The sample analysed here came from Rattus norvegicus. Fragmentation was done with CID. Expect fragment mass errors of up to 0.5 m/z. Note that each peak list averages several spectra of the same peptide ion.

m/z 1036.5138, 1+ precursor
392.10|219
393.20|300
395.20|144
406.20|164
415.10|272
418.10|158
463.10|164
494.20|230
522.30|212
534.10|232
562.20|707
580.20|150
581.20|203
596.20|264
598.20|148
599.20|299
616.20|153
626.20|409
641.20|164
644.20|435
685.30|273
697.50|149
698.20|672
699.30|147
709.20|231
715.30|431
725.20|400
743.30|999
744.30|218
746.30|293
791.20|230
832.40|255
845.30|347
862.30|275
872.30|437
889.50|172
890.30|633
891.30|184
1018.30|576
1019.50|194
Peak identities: 393.20 y3 +VFK; 522.30 y4 +E; 685.30 y5 +Y; 832.40 y6 +F; 889.50 y7 +G; 644.20 b5; 743.30 b6 +V; 890.30 b7 +F; 626.20 b5-H2O; 725.20 b6-H2O; 872.30 b7-H2O; 616.20 a5; 715.30 a6; 862.30 a7; 744.30 b6 13C; 891.30 b7 13C
Top candidate: FGFYEVFK (almost certain)
Molecular formula: C54H69N9O12 | Calculated monoisotopic mass: 1035.5066 Da | Intensity explained: 48% | Bonds covered: 7 of 7 | Protein's organism: Rattus norvegicus | Order taken from the database: none